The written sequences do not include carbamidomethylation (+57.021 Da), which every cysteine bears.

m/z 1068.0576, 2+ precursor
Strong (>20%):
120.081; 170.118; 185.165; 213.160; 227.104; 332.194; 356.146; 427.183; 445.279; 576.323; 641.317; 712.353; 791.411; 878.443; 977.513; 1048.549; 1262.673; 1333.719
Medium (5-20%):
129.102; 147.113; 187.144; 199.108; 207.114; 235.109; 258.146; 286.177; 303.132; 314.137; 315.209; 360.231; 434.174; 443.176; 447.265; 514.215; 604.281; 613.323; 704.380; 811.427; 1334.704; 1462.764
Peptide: IVFSPEEAK[hydroxyisobutyryl]AVSSQMIGQK
Reliability: highly likely
Close rivals: none close
Chemical formula: C94H155N23O31S | Calculated monoisotopic mass: 2134.0980 Da | Mass error: +1.2 ppm | Share of listed intensity explained: 91% | Cleavages seen: 15 of 18 | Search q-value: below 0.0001 | Protein: Succinate--CoA ligase [ADP-forming] subunit beta, mitochondrial (Sucla2, Q9Z2I9) | Location: 121-139 | Residues the ladder does not order: I1-V2, P5-E6, G17-Q18
Fragment annotation: imm. F at 120.081, y1-H2O at 129.102, y1 at 147.113, a2 at 185.165, internal PE-CO at 199.108, internal FS-CO at 207.114, b2 at 213.160, internal PE at 227.104, internal FS at 235.109, y2-NH3 at 258.146, internal AK[hydroxyisobutyryl] at 286.177, internal SSQ at 303.132, internal SPE at 314.137, y3 at 332.194, internal PEE at 356.146, b3 at 360.231, internal PEEA at 427.183, internal SSQM at 434.174, internal SPEE at 443.176, y4 at 445.279, b4 at 447.265, y5 at 576.323, internal PEEAK[hydroxyisobutyryl] at 641.317, y6 at 704.380, internal PEEAK[hydroxyisobutyryl]A at 712.353, y7 at 791.411, y8 at 878.443, y9 at 977.513, y10 at 1048.549, y11 at 1262.673, y12 at 1333.719, y13 at 1462.764

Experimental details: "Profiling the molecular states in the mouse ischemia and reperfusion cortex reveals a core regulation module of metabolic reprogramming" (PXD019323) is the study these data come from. The biological material was derived from Mus musculus. The study examines how lactate accumulating during the ischemia stage of ischemic stroke affects brain injury through protein lysine lactylation. Label-free proteome and lactylproteome profiling compared mouse ischemic cortex from sham mice, mice after 6 h ischemia, and mice after 1.5 h ischemia plus 24 h reperfusion, with three replicates per group. Protease for the digest: trypsin. Instrument: Q Exactive Plus, HCD.